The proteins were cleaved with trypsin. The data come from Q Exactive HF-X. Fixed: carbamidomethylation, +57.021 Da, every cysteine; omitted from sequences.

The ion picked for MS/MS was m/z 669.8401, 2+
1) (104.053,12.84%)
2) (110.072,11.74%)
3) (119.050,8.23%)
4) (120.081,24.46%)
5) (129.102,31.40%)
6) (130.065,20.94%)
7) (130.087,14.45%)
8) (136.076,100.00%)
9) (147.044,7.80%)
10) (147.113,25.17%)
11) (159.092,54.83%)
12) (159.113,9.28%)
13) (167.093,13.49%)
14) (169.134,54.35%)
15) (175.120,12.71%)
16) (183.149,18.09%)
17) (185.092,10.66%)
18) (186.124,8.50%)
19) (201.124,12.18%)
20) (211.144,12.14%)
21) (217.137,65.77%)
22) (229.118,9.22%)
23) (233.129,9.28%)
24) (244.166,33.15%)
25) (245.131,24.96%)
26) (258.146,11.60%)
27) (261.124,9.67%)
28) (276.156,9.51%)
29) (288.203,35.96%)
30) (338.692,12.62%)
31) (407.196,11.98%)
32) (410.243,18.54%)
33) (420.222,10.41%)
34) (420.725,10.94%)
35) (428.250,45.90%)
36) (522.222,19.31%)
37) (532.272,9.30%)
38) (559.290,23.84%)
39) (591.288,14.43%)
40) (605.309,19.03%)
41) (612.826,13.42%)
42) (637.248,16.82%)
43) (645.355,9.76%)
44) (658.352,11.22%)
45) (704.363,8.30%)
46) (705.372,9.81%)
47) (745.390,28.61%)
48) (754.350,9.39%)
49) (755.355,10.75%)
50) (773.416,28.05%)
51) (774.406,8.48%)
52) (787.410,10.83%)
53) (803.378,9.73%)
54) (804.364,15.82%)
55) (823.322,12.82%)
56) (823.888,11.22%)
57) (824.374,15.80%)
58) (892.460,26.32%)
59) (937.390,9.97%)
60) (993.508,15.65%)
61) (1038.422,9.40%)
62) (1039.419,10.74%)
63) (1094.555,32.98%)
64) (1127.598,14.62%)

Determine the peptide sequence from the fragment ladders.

Given a precursor m/z of 669.8401 and a charge of 2+, the neutral mass equals 1337.666 Da.

y-ion ladder, read starting at the C-terminus, from H2O plus a proton (19.018):
y1 147.113: +128.095 = K
y2 244.166: +97.053 = P
y4 428.250: +184.084 = a gap that may be P + S (this step gives no order)
y5 559.290: +131.040 = M
y6 658.352: +99.062 = V
y7 745.390: +87.038 = S
y8 892.460: +147.070 = F
y9 993.508: +101.048 = T
y10 1094.555: +101.047 = T
From the last y ion to the intact peptide (MH+): 244.12 = a gap that may be F + P, or L/I + M (this step gives no order)

What the steps support is [244.12]TTFSVM[184.084]PK; they leave the rest open.

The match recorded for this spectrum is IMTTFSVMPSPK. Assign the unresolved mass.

Gap 244.12 -> IM (244.125)
Gap 184.084 -> PS (184.085)
The whole peptide comes to 1337.672 Da, against 1337.666 measured.

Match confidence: 99%
Explained peaks: imm(M) = 104.053 | imm(F) = 120.081 | y1-H2O = 129.102 | y1-NH3 = 130.087 | y1 = 147.113 | a2 = 217.137 | y2 = 244.166 | b2 = 245.131 | y4-H2O = 410.243 | y4 = 428.250 | y5 = 559.290 | y6 = 658.352 | y7 = 745.390 | y8 = 892.460 | y9 = 993.508 | y10 = 1094.555